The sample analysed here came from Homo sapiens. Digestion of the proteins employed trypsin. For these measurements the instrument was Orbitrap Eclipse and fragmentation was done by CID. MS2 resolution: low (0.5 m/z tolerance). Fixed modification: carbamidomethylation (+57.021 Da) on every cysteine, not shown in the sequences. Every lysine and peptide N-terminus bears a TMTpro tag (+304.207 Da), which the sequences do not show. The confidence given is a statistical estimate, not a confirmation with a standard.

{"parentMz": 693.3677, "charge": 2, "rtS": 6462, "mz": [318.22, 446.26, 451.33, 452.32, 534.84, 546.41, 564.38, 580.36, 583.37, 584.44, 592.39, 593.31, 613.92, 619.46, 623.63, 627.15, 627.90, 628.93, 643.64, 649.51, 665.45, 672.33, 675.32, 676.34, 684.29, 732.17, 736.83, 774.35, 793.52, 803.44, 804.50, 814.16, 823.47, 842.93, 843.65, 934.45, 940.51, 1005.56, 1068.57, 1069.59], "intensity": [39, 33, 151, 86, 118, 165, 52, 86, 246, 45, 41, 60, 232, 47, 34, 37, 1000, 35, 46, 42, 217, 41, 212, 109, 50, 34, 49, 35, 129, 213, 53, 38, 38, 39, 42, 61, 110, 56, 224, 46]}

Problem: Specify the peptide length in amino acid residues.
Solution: Residues: 8.

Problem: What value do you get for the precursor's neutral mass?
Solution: Neutral mass = 2 × (m/z − 1.00728) = 1384.721 Da.

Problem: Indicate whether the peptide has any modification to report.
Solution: Yes, the peptide has oxidation on M5.

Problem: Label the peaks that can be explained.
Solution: 583.37 is b2 | 1068.57 is b6 | 803.44 is y6 | 793.52 is b4 | 940.51 is b5 | 452.32 is b1 | 934.45 is y7 | 593.31 is y4 | 804.50 is y6 13C | 1069.59 is b6 13C | 584.44 is b2 13C | 318.22 is y2 | 446.26 is y3

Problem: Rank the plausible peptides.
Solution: FMPIM(+15.99)QWL, probability 99%

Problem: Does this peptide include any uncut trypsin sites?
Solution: There are none.

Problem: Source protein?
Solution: Ubiquitin-like modifier-activating enzyme 1 (UBA1, P22314), residues 417 to 424.

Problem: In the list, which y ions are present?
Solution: y2, y3, y4, y6 and y7.